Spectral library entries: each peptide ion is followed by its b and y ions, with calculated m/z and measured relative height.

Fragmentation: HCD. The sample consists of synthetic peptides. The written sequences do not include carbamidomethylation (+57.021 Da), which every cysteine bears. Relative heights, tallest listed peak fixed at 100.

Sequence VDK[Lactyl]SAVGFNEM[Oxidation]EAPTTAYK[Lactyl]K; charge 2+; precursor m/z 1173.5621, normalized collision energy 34
347.229 20 y2
415.219 30 b3
510.292 21 y3
573.288 18 b5
672.356 14 b6
880.477 100 y7
951.515 47 y8
1080.557 16 y9
1674.768 28 y14

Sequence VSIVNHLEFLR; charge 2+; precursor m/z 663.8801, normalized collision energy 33
175.119 56 y1
187.108 21 b2
288.203 11 y2
300.192 24 b3
407.732 22 y6++
435.271 23 y3
464.754 16 y7++
514.288 27 y8++
564.314 31 y4
570.830 16 y9++
614.346 34 y10++
677.398 53 y5
814.457 52 y6
928.500 100 y7
1027.568 71 y8
1140.652 14 y9
1227.684 9 y10

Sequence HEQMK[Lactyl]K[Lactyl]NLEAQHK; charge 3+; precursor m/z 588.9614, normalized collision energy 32
147.113 20 y1
206.619 1 y3++
267.109 40 b2
284.172 60 y2
306.659 3 y5++
363.201 18 y6++
363.666 1 b5++
395.167 42 b3
412.230 12 y3
420.222 4 y7++
463.724 19 b6++
483.267 58 y4
520.280 7 y8++
520.745 23 b7++
526.208 42 b4
577.287 25 b8++
612.310 100 y5
620.338 2 y9++
685.858 6 y10++
725.394 70 y6
726.324 94 b5
749.888 2 y11++
839.437 70 y7
926.440 29 b6
1039.553 19 y8
1040.483 22 b7
1153.567 4 b8
1239.669 1 y9
1353.647 1 b10
1370.710 1 y10
1481.705 2 b11